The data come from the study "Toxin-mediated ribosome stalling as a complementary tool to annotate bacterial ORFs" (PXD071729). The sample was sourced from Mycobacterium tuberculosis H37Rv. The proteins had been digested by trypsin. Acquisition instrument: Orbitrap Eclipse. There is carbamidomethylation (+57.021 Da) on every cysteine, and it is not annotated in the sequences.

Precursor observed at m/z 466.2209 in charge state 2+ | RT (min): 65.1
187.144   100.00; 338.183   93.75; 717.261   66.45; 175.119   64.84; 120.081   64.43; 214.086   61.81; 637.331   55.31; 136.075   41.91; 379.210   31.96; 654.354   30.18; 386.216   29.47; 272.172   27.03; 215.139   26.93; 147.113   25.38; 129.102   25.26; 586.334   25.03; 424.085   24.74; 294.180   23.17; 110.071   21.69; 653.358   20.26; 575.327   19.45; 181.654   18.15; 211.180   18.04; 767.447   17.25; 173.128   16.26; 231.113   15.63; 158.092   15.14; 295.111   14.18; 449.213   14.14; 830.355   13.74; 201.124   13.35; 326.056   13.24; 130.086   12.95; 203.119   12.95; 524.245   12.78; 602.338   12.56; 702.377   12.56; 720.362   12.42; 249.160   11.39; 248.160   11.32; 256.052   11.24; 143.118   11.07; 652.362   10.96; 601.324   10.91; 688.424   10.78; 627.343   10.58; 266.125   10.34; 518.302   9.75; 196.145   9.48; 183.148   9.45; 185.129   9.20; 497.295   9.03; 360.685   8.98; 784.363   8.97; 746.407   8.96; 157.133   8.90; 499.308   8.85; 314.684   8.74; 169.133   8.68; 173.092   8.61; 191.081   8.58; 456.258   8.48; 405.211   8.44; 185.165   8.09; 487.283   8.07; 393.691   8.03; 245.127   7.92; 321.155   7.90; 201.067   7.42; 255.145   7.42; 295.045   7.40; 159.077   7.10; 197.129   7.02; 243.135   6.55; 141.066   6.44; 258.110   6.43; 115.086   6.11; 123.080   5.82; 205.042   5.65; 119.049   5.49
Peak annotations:
175.119 → y1
338.183 → y2
524.245 → y4
637.331 → y5
784.363 → y6
295.111 → b2
158.092 → y1-NH3
321.155 → y2-NH3
720.362 → y6-CH4SO
231.113 → b2-CH4SO
120.081 → imm(F)
136.075 → imm(Y)
Call: FM(ox)LADYR, almost certain
Elemental formula: C42H62N10O12S
Monoisotopic mass: 930.4269 Da
Precursor mass error: +0.3 ppm
Bonds covered: 5 of 6
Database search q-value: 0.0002
Protein match: ESX-1 secretion system protein EccCb1 (eccCb1, P9WNB1)
Neutral mass: 930.427 Da
Residues the ladder does not order: A4-D5